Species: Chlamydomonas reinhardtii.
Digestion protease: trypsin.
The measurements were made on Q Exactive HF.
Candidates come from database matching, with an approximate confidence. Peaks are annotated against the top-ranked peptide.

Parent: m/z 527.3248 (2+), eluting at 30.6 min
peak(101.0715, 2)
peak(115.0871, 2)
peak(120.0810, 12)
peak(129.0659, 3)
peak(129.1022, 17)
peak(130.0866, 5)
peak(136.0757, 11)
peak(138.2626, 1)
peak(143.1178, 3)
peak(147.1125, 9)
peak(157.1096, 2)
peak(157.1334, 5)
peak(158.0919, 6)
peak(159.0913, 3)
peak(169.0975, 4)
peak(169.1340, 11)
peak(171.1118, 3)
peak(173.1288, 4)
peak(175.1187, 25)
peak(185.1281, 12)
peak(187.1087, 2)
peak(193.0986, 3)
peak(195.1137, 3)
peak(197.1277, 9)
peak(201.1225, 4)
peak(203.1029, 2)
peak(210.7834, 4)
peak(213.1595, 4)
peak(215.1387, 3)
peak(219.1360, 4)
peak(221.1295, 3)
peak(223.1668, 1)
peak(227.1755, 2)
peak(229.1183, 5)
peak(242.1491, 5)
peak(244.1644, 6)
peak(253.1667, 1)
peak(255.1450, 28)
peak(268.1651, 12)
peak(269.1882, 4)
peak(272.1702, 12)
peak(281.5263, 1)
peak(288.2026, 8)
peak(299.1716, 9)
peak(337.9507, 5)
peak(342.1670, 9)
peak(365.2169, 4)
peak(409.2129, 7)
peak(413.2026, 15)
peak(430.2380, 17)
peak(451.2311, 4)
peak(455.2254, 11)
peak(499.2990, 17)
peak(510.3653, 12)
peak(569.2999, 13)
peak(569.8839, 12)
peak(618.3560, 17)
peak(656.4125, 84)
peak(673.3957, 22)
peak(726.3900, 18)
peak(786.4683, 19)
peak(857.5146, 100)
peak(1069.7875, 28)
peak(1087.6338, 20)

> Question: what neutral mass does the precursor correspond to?
First m/z − 1.00728, then × 2: 1052.635 Da.

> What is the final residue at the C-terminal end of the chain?
Residue: arginine (R).

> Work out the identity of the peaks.
mz,ion
157.1096,y1-18
157.1334,a2
158.0919,y1-17
175.1187,y1
185.1281,b2
255.1450,y2-17
272.1702,y2
299.1716,b3
430.2380,y4
656.4125,y6

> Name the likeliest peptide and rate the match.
{"LANVLLASPR": "85%"}

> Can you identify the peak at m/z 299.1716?
m/z 299.1716 = b3; the first 3 residues (LAN), charge 1+.